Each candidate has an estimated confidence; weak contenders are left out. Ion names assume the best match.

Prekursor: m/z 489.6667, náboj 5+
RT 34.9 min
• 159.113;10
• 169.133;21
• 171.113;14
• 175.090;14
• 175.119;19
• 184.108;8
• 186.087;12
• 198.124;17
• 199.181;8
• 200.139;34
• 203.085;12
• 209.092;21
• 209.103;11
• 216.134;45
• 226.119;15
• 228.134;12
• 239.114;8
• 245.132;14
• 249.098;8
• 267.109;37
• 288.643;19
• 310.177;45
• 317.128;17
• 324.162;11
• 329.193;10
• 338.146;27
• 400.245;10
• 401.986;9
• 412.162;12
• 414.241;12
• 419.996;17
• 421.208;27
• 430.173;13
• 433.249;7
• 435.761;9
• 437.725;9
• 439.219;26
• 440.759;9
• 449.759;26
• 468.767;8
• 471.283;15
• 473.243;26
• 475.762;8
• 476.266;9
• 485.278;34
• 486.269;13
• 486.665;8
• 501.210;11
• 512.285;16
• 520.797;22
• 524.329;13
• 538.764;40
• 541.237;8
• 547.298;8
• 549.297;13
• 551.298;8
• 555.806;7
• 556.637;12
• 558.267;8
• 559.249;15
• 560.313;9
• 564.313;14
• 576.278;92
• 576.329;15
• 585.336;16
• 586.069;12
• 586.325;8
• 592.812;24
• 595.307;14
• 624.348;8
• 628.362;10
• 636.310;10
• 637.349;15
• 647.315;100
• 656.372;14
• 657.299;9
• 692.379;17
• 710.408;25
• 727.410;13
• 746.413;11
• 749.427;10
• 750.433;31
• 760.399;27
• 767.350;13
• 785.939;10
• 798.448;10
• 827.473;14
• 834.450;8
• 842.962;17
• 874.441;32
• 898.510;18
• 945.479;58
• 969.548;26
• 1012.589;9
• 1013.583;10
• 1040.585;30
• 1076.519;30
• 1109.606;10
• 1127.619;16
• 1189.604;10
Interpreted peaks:
  310.177 y2
  439.219 y3
  576.278 y4
  288.643 y4^2
  647.315 y5
  324.162 y5^2
  760.399 y6
  874.441 y7
  437.725 y7^2
  945.479 y8
  473.243 y8^2
  1076.519 y9
  538.764 y9^2
  1189.604 y10
  595.307 y10^2
  827.473 b7
  414.241 b7^2
  898.510 b8
  449.759 b8^2
  969.548 b9
  485.278 b9^2
  1040.585 b10
  520.797 b10^2
  1127.619 b11
  564.313 b11^2
  628.362 b12^2
  785.939 b15^2
  842.962 b16^2
  421.208 y3-H2O
  558.267 y4-H2O
  559.249 y4-NH3
  226.119 b2-NH3
  624.348 b5-NH3
  512.285 b10-NH3^2
  1109.606 b11-H2O
  834.450 b16-NH3^2
  1012.589 a10
  171.113 internal VA
  175.090 internal MA-CO
  186.087 internal AN
  198.124 internal SK-H2O
  200.139 internal NI-CO
  203.085 internal MA
  209.103 internal AH
  216.134 internal SK
  228.134 internal NI
  239.114 internal HE-CO
  245.132 internal IM
  249.098 internal HE-H2O
  267.109 internal HE
  317.128 internal MAN
  338.146 internal AHE
  412.162 internal HEY-H2O
  430.173 internal HEY
  486.269 internal ERIS
  501.210 internal AHEY
Ranking:
1. NKERISVAAASKIMANIAHEYK - 99%
Modifications: none | Molecular formula: C106H178N32O32S | Share of listed intensity explained: 69% | Bond coverage: 14 of 21 | From protein: Proteasome subunit beta (Prosbeta5, Q9NHX7) | Residues: 143-164 | Measured neutral mass: 2443.297 Da | Stretches of unproven order: N1-V7, Y21-K22

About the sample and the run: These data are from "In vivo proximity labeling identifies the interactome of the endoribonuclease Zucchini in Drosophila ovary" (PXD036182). Sample source (organism): Drosophila melanogaster. Conditions of this sample: material: ovary; genotype: transgenic Zucchini-TurboID; treatment: bait: Zucchini-TurboID; extract: streptavidin-enriched biotinylated peptides. Digestion was done with trypsin. Measured on Orbitrap Eclipse (HCD).